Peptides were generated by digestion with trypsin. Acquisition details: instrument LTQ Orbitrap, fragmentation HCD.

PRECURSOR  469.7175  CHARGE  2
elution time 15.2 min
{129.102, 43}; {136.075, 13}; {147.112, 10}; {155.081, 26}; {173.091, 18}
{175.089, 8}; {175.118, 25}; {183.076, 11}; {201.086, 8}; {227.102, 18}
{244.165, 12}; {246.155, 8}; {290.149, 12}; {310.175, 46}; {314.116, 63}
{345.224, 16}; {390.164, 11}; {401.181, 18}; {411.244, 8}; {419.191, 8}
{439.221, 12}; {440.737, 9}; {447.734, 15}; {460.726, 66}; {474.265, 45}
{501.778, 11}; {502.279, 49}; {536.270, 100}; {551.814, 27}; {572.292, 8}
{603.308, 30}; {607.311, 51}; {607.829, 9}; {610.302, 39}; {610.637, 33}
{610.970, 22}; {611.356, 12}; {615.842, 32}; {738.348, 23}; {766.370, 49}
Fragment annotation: 129.102 [y(1)-H2O] | 136.075 [immonium Y] | 147.112 [y(1)] | 173.091 [a(2)] | 183.076 [b(2)-H2O] | 201.086 [b(2)] | 310.175 [y(2)] | 314.116 [b(3)-H2O] | 390.164 [internal-PEY] | 439.221 [y(3)] | 536.270 [y(4)] | 607.311 [y(5)] | 738.348 [y(6)]
Putative peptide: EAMAPEYK, 0.99
Modified residues: none
Calculated monoisotopic mass: 937.4215 Da
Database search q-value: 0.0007
Precursor neutral mass: 937.420 Da
Order not shown by the fragments: E1-A2